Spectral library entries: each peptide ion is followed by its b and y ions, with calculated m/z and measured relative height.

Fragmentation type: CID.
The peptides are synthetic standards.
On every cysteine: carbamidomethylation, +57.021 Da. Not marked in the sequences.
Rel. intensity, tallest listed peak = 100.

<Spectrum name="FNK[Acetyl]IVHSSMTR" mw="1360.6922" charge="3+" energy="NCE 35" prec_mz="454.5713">
<mz>550.798 607.819 359.669 409.203 465.745 262.119 581.271 391.221 432.224 216.616 434.737 494.239 545.308 407.207 644.377 718.330 175.119 543.774 817.398 594.298</mz>
<rel>100 48 21 15 15 14 14 9 9 6 5 5 4 3 3 3 2 2 2 1</rel>
<ion>"y9^2+" "y10^2+" "y6^2+" "y7^2+" "y8^2+" "b2" "y5" "b6^2+" "b3" "b3^2+" "b7^2+" "y4" "b4" "y3" "b5" "y6" "y1" "b9^2+" "y7" "b10^2+"</ion>
</Spectrum>

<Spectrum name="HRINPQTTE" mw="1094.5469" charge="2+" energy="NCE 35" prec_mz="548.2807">
<mz>521.294 575.267 474.754 424.230 746.406 847.453 294.167 373.706 249.108 350.156 407.251 689.310 958.495</mz>
<rel>100 78 58 47 35 33 16 15 13 9 9 4 4</rel>
<ion>"b4" "y5" "b8^2+" "b7^2+" "b6" "b7" "b2" "b6^2+" "y2" "y3" "b3" "y6" "y8"</ion>
</Spectrum>

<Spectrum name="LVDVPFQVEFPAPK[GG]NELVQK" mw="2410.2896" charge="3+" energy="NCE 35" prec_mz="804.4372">
<mz>993.028 1100.076 328.187 427.255 535.304 1042.562 619.349 692.883 1149.610 1237.690 757.404 944.502 1069.600</mz>
<rel>100 65 6 4 4 4 3 3 2 2 1 1 1</rel>
<ion>"y16^2+" "y18^2+" "b3" "b4" "y8^2+" "y17^2+" "y10^2+" "y11^2+" "y19^2+" "y10" "y12^2+" "y15^2+" "y8"</ion>
</Spectrum>

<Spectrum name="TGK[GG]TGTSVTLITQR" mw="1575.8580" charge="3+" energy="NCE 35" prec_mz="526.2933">
<mz>517.309 404.225 731.441 587.327 474.243 630.393 637.851 303.178 366.224 401.214 423.719 846.432 502.262 559.283 660.331 315.700 588.833 415.758 459.274 738.412 747.363 947.479 259.158 530.785 538.309 701.880 175.119 201.111 330.669 374.185 709.902 1060.563 159.076 251.635 830.509</mz>
<rel>100 50 27 26 22 22 21 15 12 11 11 10 9 9 9 5 5 4 4 4 4 4 3 3 3 3 2 2 2 2 2 2 1 1 1</rel>
<ion>"y4" "y3" "y6" "b11^2+" "b9^2+" "y5" "b12^2+" "y2" "y6^2+" "b3" "b8^2+" "b8" "b4" "b5" "b6" "y5^2+" "y11^2+" "y7^2+" "y8^2+" "y13^2+" "b7" "b9" "y4^2+" "b10^2+" "y10^2+" "b13^2+" "y1" "b3^2+" "b6^2+" "b7^2+" "y12^2+" "b10" "b2" "b4^2+" "y7"</ion>
</Spectrum>

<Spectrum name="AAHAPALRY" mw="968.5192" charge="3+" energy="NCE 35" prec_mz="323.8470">
<mz>451.266 260.137 449.748 394.730 338.182 224.619 310.182 182.081 522.303 226.137 519.267 351.178 448.230 414.230 280.140 316.679 619.356 143.081 176.092 261.655 345.700</mz>
<rel>100 52 48 36 35 27 25 21 20 17 17 16 16 12 11 9 3 2 2 2 2</rel>
<ion>"y3" "b6^2+" "y8^2+" "b8^2+" "y2" "b5^2+" "y5^2+" "y1" "y4" "y3^2+" "b6" "b4" "b5" "y7^2+" "b3" "b7^2+" "y5" "b2" "b4^2+" "y4^2+" "y6^2+"</ion>
</Spectrum>

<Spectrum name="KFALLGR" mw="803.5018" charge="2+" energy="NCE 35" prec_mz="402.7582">
<mz>676.414 529.346 458.309 345.224 276.171 232.140 460.292 175.119 347.208 573.376 338.711</mz>
<rel>100 61 12 9 7 5 3 2 2 2 1</rel>
<ion>"y6" "y5" "y4" "y3" "b2" "y2" "b4" "y1" "b3" "b5" "y6^2+"</ion>
</Spectrum>

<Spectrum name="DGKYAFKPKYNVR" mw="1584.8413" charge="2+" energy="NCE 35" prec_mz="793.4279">
<mz>776.441 735.914 904.536 1051.605 643.356 1122.642 682.320 535.251 464.214 1285.705 810.414 679.389 706.372 1411.737 551.294 707.404 561.825 301.151 388.230 1035.562 274.187 518.285 1413.800</mz>
<rel>100 57 31 30 26 25 21 12 10 9 8 6 6 6 5 5 3 2 2 2 1 1 1</rel>
<ion>"y6" "y12^2+" "y7" "y8" "y10^2+" "y9" "b6" "b5" "b4" "y10" "b7" "y5" "b12^2+" "b12" "y4" "y11^2+" "y9^2+" "b3" "y3" "b9" "y2" "b9^2+" "y11"</ion>
</Spectrum>

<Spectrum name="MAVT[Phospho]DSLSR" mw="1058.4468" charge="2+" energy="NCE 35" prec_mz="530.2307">
<mz>758.308 462.267 857.376 429.192 175.119 464.710 203.085 577.294 598.194 302.153 262.151 928.414 375.235 685.226 483.167 798.310 379.658 885.342 289.151</mz>
<rel>100 86 72 69 60 48 45 43 40 38 33 30 28 25 19 18 14 8 4</rel>
<ion>"y6" "y4" "y7" "y7^2+" "y1" "y8^2+" "b2" "y5" "b5" "b3" "y2" "y8" "y3" "b6" "b4" "b7" "y6^2+" "b8" "y5^2+"</ion>
</Spectrum>

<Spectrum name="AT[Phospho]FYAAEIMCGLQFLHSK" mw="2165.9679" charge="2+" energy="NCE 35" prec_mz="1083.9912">
<mz>1220.591 957.966 1333.676 929.520 884.431 1462.718 759.415 631.356 1533.755 371.204 1089.551 802.900 484.288 1604.792 872.499 967.422 705.264 767.381 1010.938 1933.838 667.341 947.391 1048.473 1408.568 834.307 1238.462 610.799 731.863 1536.626 1683.695 400.127 563.190 634.227</mz>
<rel>100 65 55 39 35 32 30 26 25 20 19 18 14 14 11 10 7 7 6 6 5 5 5 5 3 3 2 2 2 2 1 1 1</rel>
<ion>"y10" "y16^2+" "y11" "y8" "y15^2+" "y12" "y6" "y5" "y13" "y3" "y9" "y14^2+" "y4" "y14" "y7" "b16^2+" "b6" "y13^2+" "b17^2+" "b16" "y11^2+" "b8" "y17^2+" "b12" "b7" "b10" "y10^2+" "y12^2+" "b13" "b14" "b3" "b4" "b5"</ion>
</Spectrum>

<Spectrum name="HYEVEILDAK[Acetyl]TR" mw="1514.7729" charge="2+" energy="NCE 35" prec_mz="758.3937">
<mz>1215.658 987.547 1086.615 745.420 517.309 301.130 632.336 858.504 658.283 1378.721 884.451 999.478 529.241 771.367 430.172 446.272 620.814 1341.668 1070.515 1240.621 276.167 689.864 386.187 671.338 442.729 494.277 608.333 500.243 535.761</mz>
<rel>100 62 52 46 41 38 37 36 30 29 25 25 22 20 15 7 7 7 5 5 4 4 3 3 2 2 2 1 1</rel>
<ion>"y10" "y8" "y9" "y6" "y4" "b2" "y5" "y7" "b5" "y11" "b7" "b8" "b4" "b6" "b3" "y3" "b10^2+" "b11" "b9" "b10" "y2" "y11^2+" "b6^2+" "b11^2+" "b7^2+" "y8^2+" "y10^2+" "b8^2+" "b9^2+"</ion>
</Spectrum>